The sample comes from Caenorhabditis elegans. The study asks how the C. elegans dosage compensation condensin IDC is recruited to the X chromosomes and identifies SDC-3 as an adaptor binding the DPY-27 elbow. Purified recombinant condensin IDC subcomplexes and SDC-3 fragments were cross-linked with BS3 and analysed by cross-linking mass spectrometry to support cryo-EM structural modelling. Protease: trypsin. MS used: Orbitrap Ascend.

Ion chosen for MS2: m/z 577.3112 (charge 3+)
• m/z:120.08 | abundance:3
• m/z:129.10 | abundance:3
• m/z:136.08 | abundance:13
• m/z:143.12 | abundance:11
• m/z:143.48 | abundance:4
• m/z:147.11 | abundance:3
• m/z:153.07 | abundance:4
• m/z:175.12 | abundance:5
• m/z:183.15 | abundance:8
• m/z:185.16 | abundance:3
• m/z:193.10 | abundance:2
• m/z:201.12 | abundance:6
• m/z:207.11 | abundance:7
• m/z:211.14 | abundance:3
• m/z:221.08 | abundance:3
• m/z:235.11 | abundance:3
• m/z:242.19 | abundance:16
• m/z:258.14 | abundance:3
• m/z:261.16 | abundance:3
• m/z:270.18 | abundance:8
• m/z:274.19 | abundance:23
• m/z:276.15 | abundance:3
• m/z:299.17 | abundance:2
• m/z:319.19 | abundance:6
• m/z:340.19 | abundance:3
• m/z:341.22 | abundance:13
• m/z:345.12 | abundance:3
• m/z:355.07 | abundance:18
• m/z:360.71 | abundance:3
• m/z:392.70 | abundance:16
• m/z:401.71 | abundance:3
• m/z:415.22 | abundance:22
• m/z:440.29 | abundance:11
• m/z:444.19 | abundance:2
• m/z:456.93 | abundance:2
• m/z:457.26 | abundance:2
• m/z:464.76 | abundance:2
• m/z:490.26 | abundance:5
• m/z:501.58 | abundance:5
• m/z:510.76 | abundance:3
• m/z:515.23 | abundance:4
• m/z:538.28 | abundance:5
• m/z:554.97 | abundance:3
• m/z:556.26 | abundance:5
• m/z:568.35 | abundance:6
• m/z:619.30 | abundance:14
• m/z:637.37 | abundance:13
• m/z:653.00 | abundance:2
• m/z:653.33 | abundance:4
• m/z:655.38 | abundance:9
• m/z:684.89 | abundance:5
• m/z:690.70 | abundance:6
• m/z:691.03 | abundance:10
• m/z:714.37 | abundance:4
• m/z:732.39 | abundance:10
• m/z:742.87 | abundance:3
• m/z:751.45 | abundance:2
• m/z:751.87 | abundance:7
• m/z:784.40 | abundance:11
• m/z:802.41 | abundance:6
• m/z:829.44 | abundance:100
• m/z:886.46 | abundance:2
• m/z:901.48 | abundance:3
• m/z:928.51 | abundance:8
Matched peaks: 175.12 (y1); 274.19 (y2); 490.26 (y4); 619.30 (y5); 732.39 (y6); 829.44 (y7); 415.22 (y7(2+)); 928.51 (y8); 464.76 (y8(2+)); 538.28 (y9(2+)); 270.18 (b2); 341.22 (b3); 440.29 (b4); 568.35 (b5); 655.38 (b6); 802.41 (b7); 901.48 (b8); 714.37 (y6-18); 637.37 (b6-18); 784.40 (b7-18); 143.12 (a1); 242.19 (a2); 183.15 (internal-PL-28); 211.14 (internal-PL); 299.17 (internal-AVQ); 340.19 (internal-PLE); 556.26 (internal-PLETD)
Ranking:
* [Carbamidomethyl]-LVAVQSM[Oxidation]VPLETDVR (leaning)
Neutral mass: 1728.912 Da